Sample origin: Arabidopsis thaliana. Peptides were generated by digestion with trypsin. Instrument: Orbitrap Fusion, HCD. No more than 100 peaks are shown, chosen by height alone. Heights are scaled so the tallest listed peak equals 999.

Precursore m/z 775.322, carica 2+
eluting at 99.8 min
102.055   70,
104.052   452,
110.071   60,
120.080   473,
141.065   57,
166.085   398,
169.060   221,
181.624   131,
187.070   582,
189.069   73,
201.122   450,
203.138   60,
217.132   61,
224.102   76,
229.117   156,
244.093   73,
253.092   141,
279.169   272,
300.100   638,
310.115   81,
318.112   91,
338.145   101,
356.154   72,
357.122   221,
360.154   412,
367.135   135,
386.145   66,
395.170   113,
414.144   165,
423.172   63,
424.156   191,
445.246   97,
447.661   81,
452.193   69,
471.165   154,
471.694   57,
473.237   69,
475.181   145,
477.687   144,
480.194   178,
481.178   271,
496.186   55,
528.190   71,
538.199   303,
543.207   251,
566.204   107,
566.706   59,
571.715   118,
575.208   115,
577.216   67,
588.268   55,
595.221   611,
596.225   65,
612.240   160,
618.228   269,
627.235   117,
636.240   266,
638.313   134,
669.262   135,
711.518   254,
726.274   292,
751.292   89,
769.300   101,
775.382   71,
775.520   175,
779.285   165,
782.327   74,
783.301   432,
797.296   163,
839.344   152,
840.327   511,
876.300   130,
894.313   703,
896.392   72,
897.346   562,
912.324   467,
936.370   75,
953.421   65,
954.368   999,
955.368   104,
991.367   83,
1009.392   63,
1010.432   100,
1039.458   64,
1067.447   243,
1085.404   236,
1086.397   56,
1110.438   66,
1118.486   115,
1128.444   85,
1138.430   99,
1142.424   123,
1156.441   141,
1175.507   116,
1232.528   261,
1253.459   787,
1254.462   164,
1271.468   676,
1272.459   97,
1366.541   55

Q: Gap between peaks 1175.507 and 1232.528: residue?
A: Measured gap 57.021 versus residue mass 57.021: a match to glycine (G).

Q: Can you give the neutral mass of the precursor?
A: The value is 1548.629 Da, the product of (m/z − 1.00728) and 2.

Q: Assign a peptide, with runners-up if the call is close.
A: EGMGGGGGGHDPFDIF (0.99)

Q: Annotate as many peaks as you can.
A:
- b14-H2O, 1253.46
- b11-H2O, 894.31
- b14, 1271.47
- b3-H2O, 300.10
- b2, 187.07
- imm F, 120.08
- b11, 912.32
- imm M, 104.05
- internal DI-CO, 201.12
- internal DPF, 360.15
- y1, 166.09
- y2, 279.17
- b14 2+, 636.24
- y13, 1232.53
- b2-H2O, 169.06
- b4-H2O, 357.12
- b5-H2O, 414.14
- b10-H2O, 779.29
- b14-H2O iso1, 1254.46
- b10, 797.30
- internal DI, 229.12
- b6-H2O, 471.17
- internal DPFD, 475.18
- b13, 1156.44
- internal HD, 253.09
- internal GGHD, 367.14
- y5, 638.31
- b14-H2O 2+, 627.24
- y12, 1175.51
- y11, 1118.49
- a10, 769.30
- b13-H2O, 1138.43
- b3, 318.11
- a13, 1128.44
- b12-H2O, 991.37
- internal GHD, 310.12
- b11-H2O 2+, 447.66
- internal GM, 189.07
- b7-H2O, 528.19
- a1, 102.06
- internal PFDI, 473.24
- imm H, 110.07
- b12-H2O 2+, 496.19
- b15-H2O, 1366.54